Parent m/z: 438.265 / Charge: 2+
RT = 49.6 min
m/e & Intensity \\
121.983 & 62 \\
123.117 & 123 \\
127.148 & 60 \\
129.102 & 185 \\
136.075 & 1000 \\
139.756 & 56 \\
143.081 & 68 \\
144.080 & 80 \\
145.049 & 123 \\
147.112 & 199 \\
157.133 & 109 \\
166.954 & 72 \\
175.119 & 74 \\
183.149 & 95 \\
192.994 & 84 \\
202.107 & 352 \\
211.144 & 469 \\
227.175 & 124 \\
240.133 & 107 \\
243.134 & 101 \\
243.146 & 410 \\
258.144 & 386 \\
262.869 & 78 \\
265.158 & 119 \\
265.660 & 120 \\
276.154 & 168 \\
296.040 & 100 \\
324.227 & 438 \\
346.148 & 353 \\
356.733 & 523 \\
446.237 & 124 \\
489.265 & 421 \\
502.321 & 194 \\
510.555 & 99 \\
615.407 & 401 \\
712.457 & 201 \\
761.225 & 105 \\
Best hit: YPLLIEK
Reliability: 98%
Mods: none | Matched intensity: 47% | Bond coverage: 5 of 6 | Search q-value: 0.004 | Protein's organism: Candidatus Thiodictyon
Explained peaks:
  147.112 y1
  276.154 y2
  502.321 y4
  615.407 y5
  712.457 y6
  356.733 y6++
  129.102 y1-H2O
  258.144 y2-H2O
  324.227 int(PLL)
  136.075 imm(Y)

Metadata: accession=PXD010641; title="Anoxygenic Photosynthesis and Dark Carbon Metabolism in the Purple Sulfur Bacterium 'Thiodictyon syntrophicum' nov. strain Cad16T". Sample organism: Candidatus Thiodictyon syntrophicum str. Cad16. The sample: strain: Cad16T; genome: GCA_002813775.1; material: cells from in situ dialysis bag culture; medium: autotrophic Pfennig's medium II; setting: Lake Cadagno chemocline, in situ. Digest: trypsin. MS2 spectra: HCD, acquired on Q Exactive.